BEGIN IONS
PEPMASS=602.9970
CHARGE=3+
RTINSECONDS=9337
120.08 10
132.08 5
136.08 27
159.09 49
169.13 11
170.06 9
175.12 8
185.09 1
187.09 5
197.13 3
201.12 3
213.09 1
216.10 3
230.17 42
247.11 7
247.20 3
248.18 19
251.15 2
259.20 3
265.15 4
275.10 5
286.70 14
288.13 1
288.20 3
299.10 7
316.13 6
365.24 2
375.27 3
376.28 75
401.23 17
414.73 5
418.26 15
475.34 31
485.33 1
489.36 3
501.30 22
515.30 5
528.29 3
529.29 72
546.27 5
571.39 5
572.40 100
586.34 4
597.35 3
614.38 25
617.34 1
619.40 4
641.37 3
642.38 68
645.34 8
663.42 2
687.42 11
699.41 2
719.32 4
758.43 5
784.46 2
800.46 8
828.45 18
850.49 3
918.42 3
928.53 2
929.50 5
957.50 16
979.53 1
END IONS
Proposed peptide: [TMT6plex]-GNQLWEYDPVK[TMT6plex], 0.99
Calculated mass: 1805.9718 Da; Error: -1.4 ppm; Explained intensity: 78%; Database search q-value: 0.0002; Protein's organism: Homo sapiens
Assignments:
imm(Y): 136.08
imm(W): 159.09
int. PV-28: 169.13
int. DP-28: 185.09
int. PV: 197.13
int. DP: 213.09
tag ion: 230.17
a1: 259.20
y3(2+): 286.70
int. WE-28: 288.13
int. WE: 316.13
y1: 376.28
b2: 401.23
y2: 475.34
a3: 501.30
b3: 529.29
y3: 572.40
a4: 614.38
b4: 642.38
y4: 687.42
a5: 800.46
b5: 828.45
y5: 850.49
a6: 929.50
b6: 957.50
y6: 979.53

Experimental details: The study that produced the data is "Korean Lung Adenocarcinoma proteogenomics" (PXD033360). Sample from Homo sapiens. Sample details: material: lung tissue; clinical group: never-smoker lung adenocarcinoma without EGFR or ALK alteration; extract: tryptic peptides, high-pH reversed-phase fraction, global proteome; fraction: 17. Proteolytic enzyme: trypsin. Mass spectrometer: Q Exactive. Fragmentation method: HCD.